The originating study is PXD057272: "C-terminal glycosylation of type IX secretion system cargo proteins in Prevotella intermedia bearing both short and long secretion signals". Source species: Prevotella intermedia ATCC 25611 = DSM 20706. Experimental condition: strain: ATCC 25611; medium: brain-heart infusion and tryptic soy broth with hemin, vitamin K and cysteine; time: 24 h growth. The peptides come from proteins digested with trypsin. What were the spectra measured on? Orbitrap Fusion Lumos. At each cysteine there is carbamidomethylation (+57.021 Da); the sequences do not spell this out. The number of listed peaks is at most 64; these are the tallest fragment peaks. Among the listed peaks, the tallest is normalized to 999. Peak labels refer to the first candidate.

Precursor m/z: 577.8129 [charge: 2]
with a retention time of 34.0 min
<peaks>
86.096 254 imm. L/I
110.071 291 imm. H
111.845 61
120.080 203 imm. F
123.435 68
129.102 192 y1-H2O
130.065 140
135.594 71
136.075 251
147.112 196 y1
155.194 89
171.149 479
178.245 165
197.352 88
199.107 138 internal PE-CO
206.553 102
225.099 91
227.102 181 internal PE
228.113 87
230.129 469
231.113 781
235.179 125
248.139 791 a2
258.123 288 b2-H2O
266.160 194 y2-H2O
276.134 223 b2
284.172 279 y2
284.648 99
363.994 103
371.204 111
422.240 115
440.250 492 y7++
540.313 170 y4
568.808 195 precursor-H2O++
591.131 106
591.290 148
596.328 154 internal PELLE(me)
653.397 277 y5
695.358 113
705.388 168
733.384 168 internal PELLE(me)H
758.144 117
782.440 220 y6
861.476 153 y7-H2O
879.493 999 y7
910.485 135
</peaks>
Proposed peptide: QFPELLE(me)HK [very likely, 90%]
Modifications: methylation on E7
Molecular formula: C54H83N13O15
Theoretical neutral mass: 1153.6132 Da
Matched intensity: 59%
Bonds covered: 6 of 8
Protein: Peptidase T (pepT, A0A2A6EH26)
Taxon: Prevotella intermedia
Neutral mass: 1153.611 Da
Order not shown by the fragments: Q1-F2, L6-E7